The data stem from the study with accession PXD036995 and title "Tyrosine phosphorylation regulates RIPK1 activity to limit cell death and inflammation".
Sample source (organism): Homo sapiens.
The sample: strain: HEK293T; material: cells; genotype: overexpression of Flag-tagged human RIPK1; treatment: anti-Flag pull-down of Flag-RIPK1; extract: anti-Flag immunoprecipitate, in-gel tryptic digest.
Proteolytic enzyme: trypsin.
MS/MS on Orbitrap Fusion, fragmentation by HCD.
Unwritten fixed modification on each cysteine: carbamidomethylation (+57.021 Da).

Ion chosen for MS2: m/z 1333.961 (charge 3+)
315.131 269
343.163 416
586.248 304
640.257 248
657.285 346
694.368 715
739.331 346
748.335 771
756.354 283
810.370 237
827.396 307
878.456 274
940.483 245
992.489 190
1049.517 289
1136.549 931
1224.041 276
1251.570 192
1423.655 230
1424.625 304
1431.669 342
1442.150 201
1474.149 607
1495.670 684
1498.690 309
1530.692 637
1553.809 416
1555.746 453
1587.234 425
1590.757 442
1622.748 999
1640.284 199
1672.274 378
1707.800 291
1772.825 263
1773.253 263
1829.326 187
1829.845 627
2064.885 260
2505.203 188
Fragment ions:
315.131: int NEA
343.163: b3+
586.248: b5+
640.257: b6-NH3+
657.285: b6+
694.368: y8+
739.331: b7-NH3+
748.335: y17++
756.354: b7+
810.370: b8-NH3+
827.396: b8+
878.456: y10+
940.483: b9+
992.489: y12+
1049.517: y13+
1136.549: y14+
1224.041: y26++
1251.570: y15+
1423.655: b26-H2O++
1431.669: y17-CH4SO+
1442.150: y30-CH4SO++
1474.149: y30++
1495.670: y17+
1498.690: y31-CH4SO++
1530.692: y31++
1553.809: b14+
1587.234: y32++
1590.757: y33-CH4SO++
1622.748: y33++
1640.284: y34-CH4SO++
1672.274: y34++
1707.800: y35++
1829.326: y37++
2064.885: y22+
2505.203: b23+
Call: NDINEAVALLTNERPGLDYGGYEPM(ox)DSGGGPSPGPGGGPR (0.90)
Mods: oxidation on M25 | Theoretical neutral mass: 3998.8341 Da | Backbone bonds with an ion: 16 of 39 | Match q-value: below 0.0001 | Protein match: Ubiquitin carboxyl-terminal hydrolase 24 (USP24, Q9UPU5)